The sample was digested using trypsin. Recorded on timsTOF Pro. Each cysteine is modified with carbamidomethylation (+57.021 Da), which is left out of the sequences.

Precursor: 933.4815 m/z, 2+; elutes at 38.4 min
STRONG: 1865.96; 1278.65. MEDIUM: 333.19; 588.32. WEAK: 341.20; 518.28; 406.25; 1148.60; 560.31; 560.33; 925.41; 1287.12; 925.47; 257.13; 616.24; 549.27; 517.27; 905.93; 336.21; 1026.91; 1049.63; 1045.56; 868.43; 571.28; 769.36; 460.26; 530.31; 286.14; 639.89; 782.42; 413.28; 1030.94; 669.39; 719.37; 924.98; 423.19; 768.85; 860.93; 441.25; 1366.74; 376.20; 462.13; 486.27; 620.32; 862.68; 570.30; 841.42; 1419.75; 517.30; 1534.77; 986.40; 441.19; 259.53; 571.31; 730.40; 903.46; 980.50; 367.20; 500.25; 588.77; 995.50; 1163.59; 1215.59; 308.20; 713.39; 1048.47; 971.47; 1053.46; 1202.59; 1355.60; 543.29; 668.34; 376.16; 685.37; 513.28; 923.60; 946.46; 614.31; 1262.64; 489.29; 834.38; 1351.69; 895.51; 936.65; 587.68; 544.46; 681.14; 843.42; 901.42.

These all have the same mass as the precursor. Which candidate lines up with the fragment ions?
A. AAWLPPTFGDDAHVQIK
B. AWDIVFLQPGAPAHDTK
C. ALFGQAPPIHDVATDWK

ALFGQAPPIHDVATDWK, labeled C.

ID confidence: secure, 99%
Fragment ions:
GQA internal 257.13
DVA internal 286.14
y(2) 333.19
a(5) 489.29
b(5)-NH3 500.25
b(5) 517.27
y(4) 549.27
b(6)-H2O 570.30
b(6)-NH3 571.28
b(6) 588.32
b(7)-NH3 668.34
b(7) 685.37
y(6) 719.37
b(8) 782.42
y(7) 834.38
y(15)²⁺ 841.42
b(9) 895.51
p-NH3²⁺ 924.98
y(8) 971.47
y(10)-H2O 1163.59
y(11) 1278.65
y(14) 1534.77
p 1865.96